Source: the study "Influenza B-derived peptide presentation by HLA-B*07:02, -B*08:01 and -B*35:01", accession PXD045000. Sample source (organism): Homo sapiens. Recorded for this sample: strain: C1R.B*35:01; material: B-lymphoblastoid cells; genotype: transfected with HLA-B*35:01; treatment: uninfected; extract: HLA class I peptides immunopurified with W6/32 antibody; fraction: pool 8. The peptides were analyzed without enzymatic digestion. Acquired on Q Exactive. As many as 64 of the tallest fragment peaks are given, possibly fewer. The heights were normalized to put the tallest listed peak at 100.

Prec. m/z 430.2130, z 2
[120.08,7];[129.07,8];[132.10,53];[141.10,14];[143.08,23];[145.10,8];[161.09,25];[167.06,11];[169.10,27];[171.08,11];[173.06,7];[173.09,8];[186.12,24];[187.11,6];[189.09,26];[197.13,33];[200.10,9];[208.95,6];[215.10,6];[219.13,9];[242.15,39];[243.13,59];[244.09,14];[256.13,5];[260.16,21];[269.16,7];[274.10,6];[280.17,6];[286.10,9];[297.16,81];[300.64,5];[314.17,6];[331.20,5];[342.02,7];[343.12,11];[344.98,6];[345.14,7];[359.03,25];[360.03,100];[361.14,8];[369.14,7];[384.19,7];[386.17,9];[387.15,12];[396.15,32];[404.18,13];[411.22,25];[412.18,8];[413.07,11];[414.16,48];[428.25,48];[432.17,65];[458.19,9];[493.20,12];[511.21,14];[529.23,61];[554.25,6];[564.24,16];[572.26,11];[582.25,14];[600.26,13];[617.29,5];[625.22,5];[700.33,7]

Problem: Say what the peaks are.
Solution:
- y1 +L, 132.10
- y2 +Q, 260.16
- y3 +A, 331.20
- y4 +P, 428.25
- b2 +ST, 189.09
- b4 +DG, 361.14
- b5 +A, 432.17
- b6 +P, 529.23
- b7 +A, 600.26
- y2-18, 242.15
- y2-17, 243.13
- y3-17, 314.17
- y4-17, 411.22
- b2-18, 171.08
- b3-18, 286.10
- b4-18, 343.12
- b5-18, 414.16
- b6-18, 511.21
- b7-18, 582.25
- a2, 161.09
- a5, 404.18
- a7, 572.26
- internal GA, 129.07
- internal AP-28, 141.10
- internal AP, 169.10
- internal DG, 173.06
- internal AQ, 200.10
- internal DGA, 244.09
- internal TDG, 274.10
- internal PAQ, 297.16
- internal TDGA, 345.14

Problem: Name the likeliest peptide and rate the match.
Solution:
* STDGAPAQL (prob. 0.99)

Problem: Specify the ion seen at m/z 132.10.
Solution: mz=132.10; ion=y1; description=the last residue (L), charge 1+